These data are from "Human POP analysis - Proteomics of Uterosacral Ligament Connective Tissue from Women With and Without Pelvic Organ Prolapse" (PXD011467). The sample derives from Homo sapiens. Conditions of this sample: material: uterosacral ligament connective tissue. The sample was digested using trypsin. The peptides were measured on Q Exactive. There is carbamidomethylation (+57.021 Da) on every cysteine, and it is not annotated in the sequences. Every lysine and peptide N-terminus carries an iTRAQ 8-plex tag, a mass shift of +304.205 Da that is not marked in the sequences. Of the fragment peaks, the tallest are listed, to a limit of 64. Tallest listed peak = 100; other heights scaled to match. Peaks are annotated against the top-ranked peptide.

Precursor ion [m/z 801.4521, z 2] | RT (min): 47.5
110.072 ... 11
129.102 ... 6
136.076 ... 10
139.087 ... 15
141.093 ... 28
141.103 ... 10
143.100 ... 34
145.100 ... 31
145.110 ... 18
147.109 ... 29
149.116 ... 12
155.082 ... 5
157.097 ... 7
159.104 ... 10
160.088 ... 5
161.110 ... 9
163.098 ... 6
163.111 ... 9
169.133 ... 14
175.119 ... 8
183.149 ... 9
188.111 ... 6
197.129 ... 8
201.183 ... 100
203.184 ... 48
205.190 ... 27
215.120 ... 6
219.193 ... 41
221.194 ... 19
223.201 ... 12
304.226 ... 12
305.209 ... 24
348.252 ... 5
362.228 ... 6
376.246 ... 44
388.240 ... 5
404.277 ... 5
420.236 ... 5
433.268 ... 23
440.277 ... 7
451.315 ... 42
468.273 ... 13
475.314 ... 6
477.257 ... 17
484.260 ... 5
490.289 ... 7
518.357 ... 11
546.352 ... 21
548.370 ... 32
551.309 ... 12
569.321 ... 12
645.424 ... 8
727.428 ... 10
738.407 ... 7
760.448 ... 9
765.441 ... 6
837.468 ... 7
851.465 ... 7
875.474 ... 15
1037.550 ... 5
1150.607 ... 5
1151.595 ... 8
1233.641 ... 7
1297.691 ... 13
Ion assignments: intact tag 305.209, a1+ 348.252, b1+ 376.246, b2+ 433.268, y1+ 451.315, a3+ 518.357, b3+ 546.352, b4+ 645.424, y3+ 727.428, b5+ 760.448, b6+ 875.474, b8+ 1151.595
Top hit: AGLVDDFEK
Confidence in the match: near certain, 99%
Modified residues: only the fixed ones
Formula: C58[13C]14H116N16[15N]2O22
Explained intensity: 23%
Bond coverage: 7 of 8
Protein's organism: Homo sapiens
Observed mass: 1600.890 Da
Order taken from the database: F7-E8